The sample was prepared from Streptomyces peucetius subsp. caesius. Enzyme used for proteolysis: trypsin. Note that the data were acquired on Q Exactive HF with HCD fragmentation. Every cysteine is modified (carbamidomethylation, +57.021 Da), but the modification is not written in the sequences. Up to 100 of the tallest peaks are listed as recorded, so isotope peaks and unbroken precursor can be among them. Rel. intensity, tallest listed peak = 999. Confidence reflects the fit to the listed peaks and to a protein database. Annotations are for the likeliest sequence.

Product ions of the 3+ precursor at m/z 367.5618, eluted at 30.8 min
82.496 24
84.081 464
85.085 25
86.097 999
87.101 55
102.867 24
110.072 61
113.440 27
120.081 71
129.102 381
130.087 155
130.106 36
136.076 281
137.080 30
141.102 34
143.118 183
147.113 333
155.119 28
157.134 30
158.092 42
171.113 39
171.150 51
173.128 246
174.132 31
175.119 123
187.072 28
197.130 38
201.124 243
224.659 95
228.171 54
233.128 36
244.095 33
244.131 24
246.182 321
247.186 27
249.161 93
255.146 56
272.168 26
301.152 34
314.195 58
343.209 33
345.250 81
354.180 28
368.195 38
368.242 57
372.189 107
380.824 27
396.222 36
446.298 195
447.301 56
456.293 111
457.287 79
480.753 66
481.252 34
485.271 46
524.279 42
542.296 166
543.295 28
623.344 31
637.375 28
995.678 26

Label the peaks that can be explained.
{"147.113": "y1+ +K", "246.182": "y2+ +V", "345.250": "y3+ +V", "173.128": "y3++", "446.298": "y4+ +T", "171.113": "b2+ +GL", "485.271": "b5+ +KDA", "542.296": "b6+ +G", "129.102": "y1-H2O+", "130.087": "y1-NH3+", "228.171": "y2-H2O+", "141.102": "b3-H2O++", "396.222": "b4-H2O+", "524.279": "b6-H2O+", "143.118": "a2+", "187.072": "int DA", "201.124": "int TV", "244.095": "int DAG", "244.131": "int KD", "372.189": "int KDAG", "84.081": "imm(K-NH3)", "86.097": "imm(L/I)", "85.085": "imm(K-NH3) iso1", "87.101": "imm(L/I) iso1", "130.106": "y1-H2O+ iso1", "247.186": "y2+ iso1", "447.301": "y4+ iso1", "543.295": "b6+ iso1"}

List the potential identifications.
GLKDAGITVVK
ID confidence: very high, 99%
Competing matches: none

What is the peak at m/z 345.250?
m/z 345.250 corresponds to y3+, i.e. the last 3 residues (VVK), charge 1+.